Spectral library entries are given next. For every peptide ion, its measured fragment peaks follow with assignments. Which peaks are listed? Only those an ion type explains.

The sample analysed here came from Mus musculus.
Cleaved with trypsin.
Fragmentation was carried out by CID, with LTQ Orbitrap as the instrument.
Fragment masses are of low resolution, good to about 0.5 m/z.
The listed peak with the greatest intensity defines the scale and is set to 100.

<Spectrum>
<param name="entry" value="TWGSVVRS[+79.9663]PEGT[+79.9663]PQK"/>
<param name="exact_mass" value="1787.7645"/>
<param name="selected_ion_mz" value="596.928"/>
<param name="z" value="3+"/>
<MZ>260.1 288.1 564.4 679.5 702.6 722.8 742.5 751.5</MZ>
<intensity>6 12 16 8 20 5 10 100</intensity>
<assignment>"a2" "b2" "prec-H3PO4^3" "y11^2" "y13-H3PO4^2" "y12^2" "y13-H2O^2" "y13^2"</assignment>
</Spectrum>
How sure: 90%
Other candidates: TWGS[+79.9663]VVRSPEGT[+79.9663]PQK (5%)